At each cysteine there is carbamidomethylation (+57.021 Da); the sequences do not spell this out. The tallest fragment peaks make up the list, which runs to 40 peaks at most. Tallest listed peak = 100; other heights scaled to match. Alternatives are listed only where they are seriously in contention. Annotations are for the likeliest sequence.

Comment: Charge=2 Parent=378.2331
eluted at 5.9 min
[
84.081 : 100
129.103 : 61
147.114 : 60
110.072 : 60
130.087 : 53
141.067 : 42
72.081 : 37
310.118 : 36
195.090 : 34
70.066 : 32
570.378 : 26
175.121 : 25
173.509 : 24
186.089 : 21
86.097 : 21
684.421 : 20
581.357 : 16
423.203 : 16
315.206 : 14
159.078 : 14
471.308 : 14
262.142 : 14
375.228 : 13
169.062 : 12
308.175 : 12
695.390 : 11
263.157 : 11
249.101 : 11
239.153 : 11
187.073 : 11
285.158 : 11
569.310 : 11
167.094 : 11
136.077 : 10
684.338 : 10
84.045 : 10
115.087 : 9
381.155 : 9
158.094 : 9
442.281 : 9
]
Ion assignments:
147.114: y1 +K
315.206: y3 +PA
471.308: y4 +R
570.378: y5 +V
684.421: y6 +N
186.089: b2 +AN
285.158: b3 +V
129.103: y1-H2O
130.087: y1-NH3
169.062: b2-NH3
158.094: a2
70.066: imm. P
72.081: imm. V
84.081: imm. K-NH3
Call: ANVRPAK (prob. 99%)
Mods: none; Precursor error: +8.8 ppm; Share of listed intensity explained: 51%; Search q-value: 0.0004; Source protein: Isocitrate dehydrogenase [NAD] subunit 2, mitochondrial (IDH2, P28241); Protein positions: 126-132; Protein's organism: Saccharomyces cerevisiae; Measured neutral mass: 754.452 Da; Cleavage: one end was not made by the enzyme; Stretches of unproven order: P5-A6

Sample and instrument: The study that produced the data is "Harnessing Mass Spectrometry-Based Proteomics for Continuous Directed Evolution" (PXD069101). The specimen is from Saccharomyces cerevisiae. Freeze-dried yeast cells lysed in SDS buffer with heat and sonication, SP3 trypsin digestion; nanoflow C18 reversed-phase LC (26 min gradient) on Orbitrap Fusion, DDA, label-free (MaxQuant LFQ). Conditions of this sample: method: nano C18 LC, Orbitrap Fusion DDA, label-free. Enzyme used for proteolysis: trypsin. MS/MS fragmentation: HCD.